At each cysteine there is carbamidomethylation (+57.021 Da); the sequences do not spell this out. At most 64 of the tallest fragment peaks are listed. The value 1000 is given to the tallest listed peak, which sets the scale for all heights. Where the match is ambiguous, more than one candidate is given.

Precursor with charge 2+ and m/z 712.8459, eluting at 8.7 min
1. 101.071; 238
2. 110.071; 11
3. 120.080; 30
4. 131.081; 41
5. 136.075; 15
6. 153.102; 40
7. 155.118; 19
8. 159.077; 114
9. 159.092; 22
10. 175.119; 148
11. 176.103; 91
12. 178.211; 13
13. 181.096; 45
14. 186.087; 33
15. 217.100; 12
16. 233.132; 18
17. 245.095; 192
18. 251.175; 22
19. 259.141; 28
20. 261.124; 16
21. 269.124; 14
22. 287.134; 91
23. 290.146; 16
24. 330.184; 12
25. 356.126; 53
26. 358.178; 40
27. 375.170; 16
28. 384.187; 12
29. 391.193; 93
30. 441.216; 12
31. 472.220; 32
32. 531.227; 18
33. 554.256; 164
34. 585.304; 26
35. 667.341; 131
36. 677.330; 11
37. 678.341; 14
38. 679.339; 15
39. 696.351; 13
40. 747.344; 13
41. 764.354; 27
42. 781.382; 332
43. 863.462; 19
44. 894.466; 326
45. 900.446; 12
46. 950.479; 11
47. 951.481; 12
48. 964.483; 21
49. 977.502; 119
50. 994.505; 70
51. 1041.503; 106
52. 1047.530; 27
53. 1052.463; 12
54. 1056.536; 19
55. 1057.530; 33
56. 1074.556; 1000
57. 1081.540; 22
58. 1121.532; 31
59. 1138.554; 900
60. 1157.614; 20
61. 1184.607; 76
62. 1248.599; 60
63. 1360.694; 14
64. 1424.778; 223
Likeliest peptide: TGQPM(+15.99)INLYTDR
Probability correct: 99%
Next best: nothing close
PTMs: oxidation on M5
Mass error: +0.5 ppm
Intensity explained: 81%
Bonds covered: 10 of 11
Neutral mass: 1423.677 Da
Residues whose order the peaks leave open: T1-G2
What each peak is:
101.07  immonium Q
131.08  a2
136.08  immonium Y
159.08  b2
175.12  y1
186.09  internal GQ
217.10  internal PM(+15.99)-CO
233.13  internal M(+15.99)I-CO
245.10  internal PM(+15.99)
259.14  a3
261.12  internal M(+15.99)I
269.12  b3-H2O
287.13  b3
290.15  y2
358.18  internal PM(+15.99)I
375.17  internal M(+15.99)IN
384.19  b4
391.19  y3
472.22  internal PM(+15.99)IN
531.23  b5
554.26  y4
585.30  internal PM(+15.99)INL
667.34  y5
764.35  y6-NH3
781.38  y6
894.47  y7
977.50  y8-CH4SO
1041.50  y8
1074.56  y9-CH4SO
1121.53  y9-NH3
1138.55  y9
1248.60  y10-H2O

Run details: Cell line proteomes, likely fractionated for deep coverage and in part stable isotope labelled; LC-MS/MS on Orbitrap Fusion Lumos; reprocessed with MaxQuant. Enzyme: trypsin. The mass spectrometer was Orbitrap Fusion Lumos.